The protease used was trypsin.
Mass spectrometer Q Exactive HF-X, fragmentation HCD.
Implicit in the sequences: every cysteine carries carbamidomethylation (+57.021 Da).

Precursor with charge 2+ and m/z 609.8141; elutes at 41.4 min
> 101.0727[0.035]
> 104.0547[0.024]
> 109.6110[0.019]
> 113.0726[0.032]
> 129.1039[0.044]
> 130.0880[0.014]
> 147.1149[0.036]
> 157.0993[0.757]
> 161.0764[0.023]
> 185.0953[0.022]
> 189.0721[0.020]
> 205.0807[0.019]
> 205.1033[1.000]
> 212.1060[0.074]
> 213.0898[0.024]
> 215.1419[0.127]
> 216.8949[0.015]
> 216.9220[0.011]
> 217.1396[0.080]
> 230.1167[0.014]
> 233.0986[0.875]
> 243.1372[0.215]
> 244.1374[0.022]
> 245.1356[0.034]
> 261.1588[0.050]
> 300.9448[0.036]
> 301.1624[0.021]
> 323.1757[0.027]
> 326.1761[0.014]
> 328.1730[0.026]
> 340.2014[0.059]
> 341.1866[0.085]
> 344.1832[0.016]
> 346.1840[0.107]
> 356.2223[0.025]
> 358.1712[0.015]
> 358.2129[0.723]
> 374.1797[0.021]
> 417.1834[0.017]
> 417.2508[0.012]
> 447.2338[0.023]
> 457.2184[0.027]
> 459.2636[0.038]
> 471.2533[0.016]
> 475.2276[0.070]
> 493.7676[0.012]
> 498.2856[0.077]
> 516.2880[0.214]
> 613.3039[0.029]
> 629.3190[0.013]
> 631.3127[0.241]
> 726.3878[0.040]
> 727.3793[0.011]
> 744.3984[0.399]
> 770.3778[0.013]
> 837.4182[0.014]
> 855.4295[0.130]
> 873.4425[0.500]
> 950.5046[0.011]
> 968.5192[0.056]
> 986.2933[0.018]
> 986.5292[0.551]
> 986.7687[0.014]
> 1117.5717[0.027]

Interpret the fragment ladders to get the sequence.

Precursor m/z 609.8141, charge 2+, neutral mass 1217.614 Da.

y series from the C-terminal end, starting value H2O + H+ (19.018):
y1 147.1149: +128.0971 = K
y2 261.1588: +114.0439 = N
y3 358.2129: +97.0541 = P
y4 459.2636: +101.0507 = T
y5 516.2880: +57.0244 = G
y6 631.3127: +115.0247 = D
y7 744.3984: +113.0857 = L/I
y8 873.4425: +129.0441 = E
y9 986.5292: +113.0867 = L/I
y10 1117.5717: +131.0425 = M
End of the y ladder to MH+: 101.05 = T

From the N-terminus, the b series, with one proton (1.007) as its origin:
b2 233.0986: +232.0913 = a gap that fits M + T (order open)
b3 346.1840: +113.0854 = L/I
b4 475.2276: +129.0436 = E

It matches TMIELDGTPNK, which is 1217.596 Da by calculation. Caveat: nothing in these steps tells L from I.

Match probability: 99%
Peak annotations: 104.0547: M immonium, 129.1039: y_1-H2O, 130.0880: y_1-NH3, 147.1149: y_1, 205.1033: a_2, 212.1060: internal-PN, 215.1419: internal-IE-CO, 217.1396: internal-MI-CO, 233.0986: b_2, 243.1372: internal-IE, 245.1356: internal-MI, 261.1588: y_2, 328.1730: b_3-H2O, 340.2014: y_3-H2O, 341.1866: y_3-NH3, 346.1840: b_3, 356.2223: internal-IEL, 358.2129: y_3, 374.1797: internal-MIE, 447.2338: a_4, 457.2184: b_4-H2O, 459.2636: y_4, 471.2533: internal-IELD, 475.2276: b_4, 493.7676: y_9++, 516.2880: y_5, 613.3039: y_6-H2O, 631.3127: y_6, 726.3878: y_7-H2O, 744.3984: y_7, 855.4295: y_8-H2O, 873.4425: y_8, 968.5192: y_9-H2O, 986.5292: y_9, 1117.5717: y_10